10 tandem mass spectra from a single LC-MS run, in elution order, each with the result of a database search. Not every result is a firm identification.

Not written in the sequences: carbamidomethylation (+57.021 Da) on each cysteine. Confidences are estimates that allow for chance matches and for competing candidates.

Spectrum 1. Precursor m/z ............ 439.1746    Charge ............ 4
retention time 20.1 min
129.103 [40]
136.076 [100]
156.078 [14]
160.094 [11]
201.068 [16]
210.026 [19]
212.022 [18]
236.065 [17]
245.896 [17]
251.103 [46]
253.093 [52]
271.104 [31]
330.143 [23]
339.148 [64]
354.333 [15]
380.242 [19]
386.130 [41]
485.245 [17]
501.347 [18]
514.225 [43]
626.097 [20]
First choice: no reliable match
Precursor neutral mass: 1752.669 Da

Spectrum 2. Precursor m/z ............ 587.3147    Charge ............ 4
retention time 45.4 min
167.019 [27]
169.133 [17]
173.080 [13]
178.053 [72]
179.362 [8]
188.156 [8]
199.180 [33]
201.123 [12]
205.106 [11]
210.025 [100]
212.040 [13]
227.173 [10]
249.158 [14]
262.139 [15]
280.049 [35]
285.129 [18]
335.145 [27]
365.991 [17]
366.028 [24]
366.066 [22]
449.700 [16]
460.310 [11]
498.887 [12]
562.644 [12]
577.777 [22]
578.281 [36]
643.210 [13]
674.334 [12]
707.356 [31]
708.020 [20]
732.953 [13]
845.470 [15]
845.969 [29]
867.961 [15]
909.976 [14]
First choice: none found
Precursor neutral mass: 2345.230 Da

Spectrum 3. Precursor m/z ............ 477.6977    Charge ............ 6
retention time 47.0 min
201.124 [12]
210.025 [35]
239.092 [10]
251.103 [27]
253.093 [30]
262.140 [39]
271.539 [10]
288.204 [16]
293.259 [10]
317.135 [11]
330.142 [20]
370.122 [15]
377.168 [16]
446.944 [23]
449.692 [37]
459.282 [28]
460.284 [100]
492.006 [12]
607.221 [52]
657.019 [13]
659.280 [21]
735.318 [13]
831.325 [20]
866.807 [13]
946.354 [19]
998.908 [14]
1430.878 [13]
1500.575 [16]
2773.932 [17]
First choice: no peptide assigned
Precursor neutral mass: 2860.143 Da

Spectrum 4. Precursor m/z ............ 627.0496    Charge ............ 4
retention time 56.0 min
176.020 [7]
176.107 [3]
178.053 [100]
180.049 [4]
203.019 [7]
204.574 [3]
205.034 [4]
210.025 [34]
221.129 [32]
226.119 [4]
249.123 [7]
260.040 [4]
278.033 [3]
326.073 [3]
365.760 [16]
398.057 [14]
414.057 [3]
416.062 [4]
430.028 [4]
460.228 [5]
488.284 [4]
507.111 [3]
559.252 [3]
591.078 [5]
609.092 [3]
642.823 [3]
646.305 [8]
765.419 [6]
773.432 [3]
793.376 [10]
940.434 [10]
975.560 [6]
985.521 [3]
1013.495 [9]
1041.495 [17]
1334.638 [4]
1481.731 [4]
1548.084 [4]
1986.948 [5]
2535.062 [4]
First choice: TFACSETVKFGHVTFFWNGNR
Confidence: high, 90%
Mods: only the fixed ones
Calculated monoisotopic mass: 2504.1695 Da
Error: -0.1 ppm
Precursor neutral mass: 2504.169 Da
Peak assignments: 221.129 a2 | 1041.495 y8 | 793.376 y6 | 940.434 y7 | 1013.495 y17++ | 646.305 y5 | 249.123 b2 | 460.228 y4 | 1334.638 y11 | 1481.731 y12

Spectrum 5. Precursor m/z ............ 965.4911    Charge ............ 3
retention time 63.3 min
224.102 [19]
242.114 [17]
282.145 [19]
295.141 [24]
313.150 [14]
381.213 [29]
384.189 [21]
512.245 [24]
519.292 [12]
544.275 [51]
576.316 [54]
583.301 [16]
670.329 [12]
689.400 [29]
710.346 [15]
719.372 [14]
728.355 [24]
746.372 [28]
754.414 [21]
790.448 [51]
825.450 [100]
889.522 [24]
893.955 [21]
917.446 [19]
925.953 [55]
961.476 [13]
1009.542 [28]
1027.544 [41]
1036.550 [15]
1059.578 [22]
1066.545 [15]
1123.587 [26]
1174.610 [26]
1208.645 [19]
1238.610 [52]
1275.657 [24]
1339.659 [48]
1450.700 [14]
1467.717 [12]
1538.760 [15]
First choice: unassigned
Precursor neutral mass: 2893.451 Da

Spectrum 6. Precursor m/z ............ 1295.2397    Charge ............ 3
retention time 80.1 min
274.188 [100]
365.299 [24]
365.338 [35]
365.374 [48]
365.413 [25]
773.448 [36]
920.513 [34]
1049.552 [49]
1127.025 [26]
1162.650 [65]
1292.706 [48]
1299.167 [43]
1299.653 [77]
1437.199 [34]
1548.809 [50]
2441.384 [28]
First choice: TEEDDDFCM[Oxidation]QPDTSLYKEDGSLEIEFSALLDVR
Confidence: low, 60%
Runners-up: something else, low, 40%
Precursor neutral mass: 3882.697 Da
Peak assignments: 274.188 y2 | 1162.650 y10 | 1548.809 y14 | 1049.552 y9 | 1299.167 y23++ | 773.448 y7 | 920.513 y8

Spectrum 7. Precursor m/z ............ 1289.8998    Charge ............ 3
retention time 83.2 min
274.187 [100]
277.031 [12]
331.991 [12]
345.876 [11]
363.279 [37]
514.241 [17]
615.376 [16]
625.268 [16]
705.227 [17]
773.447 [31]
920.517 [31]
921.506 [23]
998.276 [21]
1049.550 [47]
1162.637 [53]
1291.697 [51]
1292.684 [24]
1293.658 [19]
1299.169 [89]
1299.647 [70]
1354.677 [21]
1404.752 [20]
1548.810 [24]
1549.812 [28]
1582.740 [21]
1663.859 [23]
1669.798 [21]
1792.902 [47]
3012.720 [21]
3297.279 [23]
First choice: TEEDDDFCMQPDTSLYKEDGSLEIEFSALLDVR
Confidence: high, 90%
Mods: only the fixed ones
Calculated monoisotopic mass: 3866.7026 Da
Error: -6.5 ppm
Protein match: Coilin (COIL, Q8RWK8)
Protein positions: 473-505
Precursor neutral mass: 3866.678 Da
Peak assignments: 274.187 y2 | 1299.169 y23++ | 1162.637 y10 | 1291.697 y11 | 1792.902 y16 | 1049.550 y9 | 920.517 y8 | 773.447 y7 | 1549.812 y14 isotope | 1548.810 y14 | 1663.859 y15 | 1354.677 y24-NH3++ | 1404.752 y12 | 705.227 b6 | 615.376 y5

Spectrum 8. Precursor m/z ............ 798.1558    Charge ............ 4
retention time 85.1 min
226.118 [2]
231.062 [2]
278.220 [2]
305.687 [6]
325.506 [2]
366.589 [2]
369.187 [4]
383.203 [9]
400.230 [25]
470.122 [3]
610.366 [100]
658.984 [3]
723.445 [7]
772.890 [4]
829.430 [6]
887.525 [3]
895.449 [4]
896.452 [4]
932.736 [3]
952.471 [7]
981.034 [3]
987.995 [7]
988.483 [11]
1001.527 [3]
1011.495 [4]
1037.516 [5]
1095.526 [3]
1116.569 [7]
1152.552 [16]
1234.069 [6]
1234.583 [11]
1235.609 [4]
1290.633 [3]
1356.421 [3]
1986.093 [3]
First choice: unknown
Precursor neutral mass: 3188.594 Da

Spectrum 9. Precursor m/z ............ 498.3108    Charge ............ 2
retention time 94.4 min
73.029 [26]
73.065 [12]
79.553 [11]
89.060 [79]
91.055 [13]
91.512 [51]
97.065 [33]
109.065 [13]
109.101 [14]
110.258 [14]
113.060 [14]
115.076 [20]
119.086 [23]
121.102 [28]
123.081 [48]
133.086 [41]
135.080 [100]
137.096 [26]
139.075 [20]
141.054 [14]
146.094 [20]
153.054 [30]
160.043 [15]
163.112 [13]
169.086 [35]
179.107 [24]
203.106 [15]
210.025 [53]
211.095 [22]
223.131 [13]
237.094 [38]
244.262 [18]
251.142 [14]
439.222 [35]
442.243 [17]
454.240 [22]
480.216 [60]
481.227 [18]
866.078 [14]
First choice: no confident match
Precursor neutral mass: 994.607 Da

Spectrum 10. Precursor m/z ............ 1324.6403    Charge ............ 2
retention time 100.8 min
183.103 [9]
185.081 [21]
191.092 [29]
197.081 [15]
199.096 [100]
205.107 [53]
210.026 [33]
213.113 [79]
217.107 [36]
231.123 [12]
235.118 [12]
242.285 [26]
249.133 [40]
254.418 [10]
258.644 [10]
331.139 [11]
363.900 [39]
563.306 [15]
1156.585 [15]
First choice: unassigned
Precursor neutral mass: 2647.266 Da

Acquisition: The sample under study is from Arabidopsis thaliana. The peptides come from proteins digested with trypsin. For these measurements the instrument was Q Exactive and fragmentation was done by HCD.